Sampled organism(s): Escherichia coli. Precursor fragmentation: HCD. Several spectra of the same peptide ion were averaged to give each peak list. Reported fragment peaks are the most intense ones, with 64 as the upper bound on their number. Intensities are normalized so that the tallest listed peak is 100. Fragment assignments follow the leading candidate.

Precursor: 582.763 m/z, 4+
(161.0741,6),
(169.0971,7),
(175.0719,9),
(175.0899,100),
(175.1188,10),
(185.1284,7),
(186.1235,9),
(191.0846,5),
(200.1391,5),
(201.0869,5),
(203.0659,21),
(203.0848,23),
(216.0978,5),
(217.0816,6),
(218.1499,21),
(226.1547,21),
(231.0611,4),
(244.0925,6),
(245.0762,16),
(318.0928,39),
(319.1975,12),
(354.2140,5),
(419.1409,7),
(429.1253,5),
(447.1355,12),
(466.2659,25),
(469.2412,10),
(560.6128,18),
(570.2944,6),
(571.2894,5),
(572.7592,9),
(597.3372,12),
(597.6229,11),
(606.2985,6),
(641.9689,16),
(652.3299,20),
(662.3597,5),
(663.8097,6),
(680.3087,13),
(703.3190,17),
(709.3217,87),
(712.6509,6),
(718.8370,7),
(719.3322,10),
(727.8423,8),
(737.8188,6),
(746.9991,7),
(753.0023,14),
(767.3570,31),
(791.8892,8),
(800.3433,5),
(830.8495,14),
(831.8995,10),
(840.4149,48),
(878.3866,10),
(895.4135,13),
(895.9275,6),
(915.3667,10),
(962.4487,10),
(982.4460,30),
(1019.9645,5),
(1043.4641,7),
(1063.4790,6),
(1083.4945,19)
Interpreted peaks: 175.09 = a2; 709.32 = y19+++; 840.41 = y15++; 318.09 = internal SDD; 767.36 = y7; 982.45 = y9; 466.27 = y4; 203.08 = b2; 218.15 = y2; 203.07 = internal SD; 226.15 = internal PK; 652.33 = y6; 1083.49 = y10; 560.61 = y15+++; 245.08 = internal DE; 641.97 = y17+++; 753.00 = y20+++; 895.41 = y8; 680.31 = y18+++; 597.34 = internal PKQDK; 447.14 = internal SDDE; 319.20 = y3; 469.24 = internal PKQD; 719.33 = y13-NH3++; 831.90 = y15-NH3++; 962.45 = y17++; 878.39 = y8-NH3; 175.07 = internal SD-CO; 727.84 = y13++; 791.89 = y14++; 718.84 = y13-H2O++; 217.08 = internal DE-CO; 1063.48 = y19++; 663.81 = y12++; 606.30 = y11++; 895.93 = y16-H2O++; 244.09 = internal QD; 200.14 = y2-H2O; 216.10 = internal SQ; 1019.96 = y18++; 354.21 = internal PKQ; 231.06 = internal DD
Proposed sequence: AMSDDEPKQDKTSQDADFTAK
Conf.: confident
Modified residues: none
Chemical formula: C95H150N26O40S
Explained intensity: 82%
Cleavages seen: 17 of 20
From protein: Sec-independent protein translocase protein TatA (tatA, P69428)
Residues: 42-62
Protein's organism: Escherichia coli